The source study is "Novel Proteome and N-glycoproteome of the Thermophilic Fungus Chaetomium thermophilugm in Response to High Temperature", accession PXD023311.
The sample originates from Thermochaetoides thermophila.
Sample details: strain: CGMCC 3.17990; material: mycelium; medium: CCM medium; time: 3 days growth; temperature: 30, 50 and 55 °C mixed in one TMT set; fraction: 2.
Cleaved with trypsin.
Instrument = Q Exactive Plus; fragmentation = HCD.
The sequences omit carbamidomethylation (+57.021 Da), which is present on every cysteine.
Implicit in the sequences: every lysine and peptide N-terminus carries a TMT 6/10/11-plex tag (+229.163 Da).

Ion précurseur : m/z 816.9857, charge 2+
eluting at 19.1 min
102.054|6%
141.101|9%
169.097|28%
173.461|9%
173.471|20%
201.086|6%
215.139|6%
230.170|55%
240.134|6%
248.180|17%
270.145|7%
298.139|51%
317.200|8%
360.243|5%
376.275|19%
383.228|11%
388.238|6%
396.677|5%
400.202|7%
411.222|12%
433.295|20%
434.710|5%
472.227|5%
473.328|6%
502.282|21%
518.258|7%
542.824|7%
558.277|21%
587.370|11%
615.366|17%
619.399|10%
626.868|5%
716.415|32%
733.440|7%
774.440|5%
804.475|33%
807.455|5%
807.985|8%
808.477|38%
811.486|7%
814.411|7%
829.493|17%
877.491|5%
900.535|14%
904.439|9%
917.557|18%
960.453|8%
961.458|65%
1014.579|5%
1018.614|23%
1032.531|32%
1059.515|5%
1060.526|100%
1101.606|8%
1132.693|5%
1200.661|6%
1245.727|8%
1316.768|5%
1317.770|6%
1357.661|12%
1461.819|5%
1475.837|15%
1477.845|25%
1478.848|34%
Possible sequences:
- SANITIANSVGK (confidence 99%)
Chemical formula: C65[13C]8H127N17[15N]2O22 | Precursor mass error: -2.7 ppm | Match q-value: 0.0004 | From protein: Ribosome-associated molecular chaperone SSB1 (SSB1, G0SCU5) | Location: 503-514 | Residues whose order the peaks leave open: none
Marked peaks:
* 230.170 = cleaved tag
* 317.200 = b1
* 360.243 = a2
* 376.275 = y1
* 388.238 = b2
* 433.295 = y2
* 502.282 = b3
* 587.370 = a4
* 615.366 = b4
* 619.399 = y4
* 716.415 = b5
* 733.440 = y5
* 804.475 = y6
* 807.985 = prec-H2O++
* 808.477 = prec-NH3++
* 811.486 = b6-H2O
* 829.493 = b6
* 900.535 = b7
* 917.557 = y7
* 1014.579 = b8
* 1018.614 = y8
* 1101.606 = b9
* 1200.661 = b10
* 1245.727 = y10
* 1316.768 = y11
* 1317.770 = y11 isotope